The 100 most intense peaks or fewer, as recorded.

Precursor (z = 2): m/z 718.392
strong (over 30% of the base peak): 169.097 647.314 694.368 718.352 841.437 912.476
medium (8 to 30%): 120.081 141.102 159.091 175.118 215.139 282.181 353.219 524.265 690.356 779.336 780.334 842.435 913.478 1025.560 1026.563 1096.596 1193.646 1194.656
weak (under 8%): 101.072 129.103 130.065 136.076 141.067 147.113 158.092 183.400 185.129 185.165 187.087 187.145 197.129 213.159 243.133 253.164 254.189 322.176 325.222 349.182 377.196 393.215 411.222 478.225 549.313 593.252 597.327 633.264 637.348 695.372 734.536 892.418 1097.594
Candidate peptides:
1) ELPALAFGLFAMR 0.99
Chemical formula: C68H106N16O16S
Share of listed intensity explained: 62%
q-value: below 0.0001
Protein match: Pyrimidine-nucleoside phosphorylase (IGS65_002650, A0AAX1K3S3)
Organism: Streptococcus mutans
Neutral mass: 1434.769 Da
Order taken from the database: E1-L2, A11-M12
Fragment matches:
ion	m/z
y1+	175.118
y3+	377.196
y4+	524.265
y5+	637.348
y6+	694.368
y7+	841.437
y8+	912.476
y9+	1025.560
y10+	1096.596
y11+	1193.646
y11++	597.327
b2+	243.133
b4+	411.222
y1-NH3+	158.092
b3-H2O+	322.176
b4-H2O+	393.215
a2+	215.139
int PA-CO	141.102
int PA	169.097
int AL	185.129
int LPA	282.181
int PALA	353.219
imm. F	120.081
y6+ isotope	695.372
y7+ isotope	842.435
y8+ isotope	913.478
y9+ isotope	1026.563
y10+ isotope	1097.594
y11+ isotope	1194.656
Probable second peptide in the scan: VLAEMTQQGDWIWDESSR, 3+, precursor 717.67. Ions: b2+ 213.159, y3+ 349.182, y4+ 478.225, y5+ 593.252, y7+ 892.418

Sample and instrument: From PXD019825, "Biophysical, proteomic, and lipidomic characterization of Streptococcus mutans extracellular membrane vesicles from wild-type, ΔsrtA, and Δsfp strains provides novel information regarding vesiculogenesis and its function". The sample material stems from Streptococcus mutans serotype C. Streptococcus mutans wild type and deletion mutants of sortase A and the 4'-phosphopantetheinyl transferase Sfp were compared. These runs are the proteomes of cytoplasmic membrane preparations from each strain. The design tests how the gene deletions change the membrane proteome. Sample details: material: cytoplasmic membrane; medium: Terleckyj defined medium; genotype: srtA deletion. Protease: trypsin. Data acquired on Q Exactive HF.